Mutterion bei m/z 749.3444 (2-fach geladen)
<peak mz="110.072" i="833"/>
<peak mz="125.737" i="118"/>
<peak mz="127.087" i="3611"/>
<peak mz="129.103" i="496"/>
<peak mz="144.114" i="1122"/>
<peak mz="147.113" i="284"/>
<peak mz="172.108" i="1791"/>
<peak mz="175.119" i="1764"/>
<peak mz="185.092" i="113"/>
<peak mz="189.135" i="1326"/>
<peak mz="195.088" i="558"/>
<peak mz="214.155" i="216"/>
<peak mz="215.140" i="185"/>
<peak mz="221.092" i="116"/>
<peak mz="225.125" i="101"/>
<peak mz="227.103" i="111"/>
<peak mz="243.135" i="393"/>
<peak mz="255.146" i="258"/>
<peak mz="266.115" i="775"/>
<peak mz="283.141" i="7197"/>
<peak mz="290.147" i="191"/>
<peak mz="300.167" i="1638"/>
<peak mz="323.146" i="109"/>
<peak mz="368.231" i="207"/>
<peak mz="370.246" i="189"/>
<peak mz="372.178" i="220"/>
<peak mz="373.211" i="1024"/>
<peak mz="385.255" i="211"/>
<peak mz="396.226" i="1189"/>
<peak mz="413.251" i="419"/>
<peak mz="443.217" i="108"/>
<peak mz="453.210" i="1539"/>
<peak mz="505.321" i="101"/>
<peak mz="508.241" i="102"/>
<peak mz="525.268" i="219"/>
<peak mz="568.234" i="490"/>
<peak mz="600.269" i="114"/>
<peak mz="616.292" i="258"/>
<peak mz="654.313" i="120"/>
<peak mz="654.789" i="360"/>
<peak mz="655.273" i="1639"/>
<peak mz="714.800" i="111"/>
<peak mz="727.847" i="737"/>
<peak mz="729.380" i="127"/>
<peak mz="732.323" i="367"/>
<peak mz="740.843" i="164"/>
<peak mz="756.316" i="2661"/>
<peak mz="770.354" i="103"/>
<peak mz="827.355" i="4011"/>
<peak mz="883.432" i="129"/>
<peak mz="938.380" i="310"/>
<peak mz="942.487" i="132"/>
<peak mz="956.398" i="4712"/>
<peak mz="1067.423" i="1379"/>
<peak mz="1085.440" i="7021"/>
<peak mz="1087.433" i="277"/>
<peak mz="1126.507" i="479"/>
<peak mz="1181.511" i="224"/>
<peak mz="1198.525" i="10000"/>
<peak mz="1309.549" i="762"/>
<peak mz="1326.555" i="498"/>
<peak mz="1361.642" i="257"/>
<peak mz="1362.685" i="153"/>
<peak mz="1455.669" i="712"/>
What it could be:
  K(carb)QIEEATSDYDR, 0.85
Chemical formula: C61H96N18O26; Precursor error: -0.0 ppm; Matched intensity: 74%; Backbone bonds with an ion: 10 of 11
What each peak is: 144.114 (a1) | 175.119 (y1) | 215.140 (internal IE-CO) | 225.125 (internal IE-H2O) | 243.135 (internal IE) | 283.141 (b2-NH3) | 290.147 (y2) | 300.167 (b2) | 372.178 (internal IEE) | 385.255 (a3) | 396.226 (b3-NH3) | 413.251 (b3) | 443.217 (internal IEEA) | 453.210 (y3) | 525.268 (b4-NH3) | 568.234 (y4) | 654.313 (b5-NH3) | 654.789 (y11-H2O²⁺) | 655.273 (y5) | 756.316 (y6) | 827.355 (y7) | 938.380 (y8-H2O) | 956.398 (y8) | 1067.423 (y9-H2O) | 1085.440 (y9) | 1198.525 (y10) | 1309.549 (y11-NH3)

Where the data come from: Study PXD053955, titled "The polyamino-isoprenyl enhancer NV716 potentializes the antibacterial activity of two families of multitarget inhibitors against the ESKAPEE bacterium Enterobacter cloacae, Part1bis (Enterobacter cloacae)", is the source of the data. The origin of the sample is Enterobacter cloacae. Protein digestion was performed with trypsin. Measured on Q Exactive Plus. Fragment m/z values are singly charged equivalents where a charge could be assigned, and as recorded otherwise.